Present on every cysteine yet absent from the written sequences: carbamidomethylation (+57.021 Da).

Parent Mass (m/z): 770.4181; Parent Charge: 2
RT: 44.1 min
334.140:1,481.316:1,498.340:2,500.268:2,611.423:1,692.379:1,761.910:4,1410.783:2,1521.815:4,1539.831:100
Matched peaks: 498.340 is y4 | 611.423 is y5 +L | 1410.783 is y11 | 481.316 is y4-NH3 | 761.910 is p-NH3(2+) | 1539.831 is p
Suggested sequence: EYFGEFRLPLLR
Posterior probability: 0.90
Formula: C74H110N18O18
Theoretical neutral mass: 1538.8245 Da
Error: -1.9 ppm
Bond coverage: 3 of 11
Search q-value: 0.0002
Order not fixed by the main ion series: Y2-R7, P9-R12

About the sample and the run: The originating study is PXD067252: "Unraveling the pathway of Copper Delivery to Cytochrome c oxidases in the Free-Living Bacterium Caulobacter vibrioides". Origin (species): Caulobacter vibrioides NA1000. Experimental condition: strain: NA1000; material: whole cells. The protein sample was treated with trypsin for digestion. Which instrument? timsTOF Pro.